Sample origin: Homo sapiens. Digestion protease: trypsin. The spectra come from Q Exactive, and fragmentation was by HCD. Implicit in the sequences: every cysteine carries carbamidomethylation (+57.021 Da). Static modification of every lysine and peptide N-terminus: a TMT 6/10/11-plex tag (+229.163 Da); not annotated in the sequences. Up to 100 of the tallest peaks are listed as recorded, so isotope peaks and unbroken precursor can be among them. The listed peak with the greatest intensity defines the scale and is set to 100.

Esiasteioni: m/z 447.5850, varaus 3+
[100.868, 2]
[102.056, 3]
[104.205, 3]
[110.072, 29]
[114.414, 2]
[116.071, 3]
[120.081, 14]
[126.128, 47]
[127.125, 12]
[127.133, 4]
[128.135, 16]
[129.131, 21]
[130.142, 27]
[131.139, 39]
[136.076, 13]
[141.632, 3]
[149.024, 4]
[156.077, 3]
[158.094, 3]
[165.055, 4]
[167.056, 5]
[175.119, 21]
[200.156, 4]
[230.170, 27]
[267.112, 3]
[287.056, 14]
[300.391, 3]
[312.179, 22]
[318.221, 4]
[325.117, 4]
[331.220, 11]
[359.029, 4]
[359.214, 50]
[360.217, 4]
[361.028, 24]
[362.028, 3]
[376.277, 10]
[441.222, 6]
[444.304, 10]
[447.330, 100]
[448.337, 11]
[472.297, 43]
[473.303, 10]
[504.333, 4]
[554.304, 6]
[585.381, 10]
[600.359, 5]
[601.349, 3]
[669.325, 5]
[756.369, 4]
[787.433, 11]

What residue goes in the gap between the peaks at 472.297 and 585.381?
The spacing of 113.084 matches leucine or isoleucine (L/I), whose residue mass is 113.084.

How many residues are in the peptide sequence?
Peptide length = 9 residues.

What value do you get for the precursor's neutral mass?
M = (m/z − 1.00728) × 3 = 1339.733 Da.

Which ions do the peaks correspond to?
y(1) +R at 175.12 | y(2) +H at 312.18 | y(3) +E at 441.22 | y(4) +L at 554.30 | y(5) +D at 669.33 | y(6) +S at 756.37 | b(1) +E at 359.21 | b(2) +L at 472.30 | b(3) +I at 585.38 | b(5) +SD at 787.43 | y(1)-NH3 at 158.09 | a(1) at 331.22 | a(2) at 444.30 | imm E at 102.06 | imm H at 110.07 | tag ion at 230.17 | reporter at 126.13 | reporter at 127.13 | reporter at 127.13 | reporter at 128.14 | reporter at 129.13 | reporter at 130.14 | reporter at 131.14 | b(1) 13C at 360.22 | b(2) 13C at 473.30

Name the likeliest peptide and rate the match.
ELISDLEHR - secure, 99%

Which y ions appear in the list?
y1, y2, y3, y4, y5 and y6.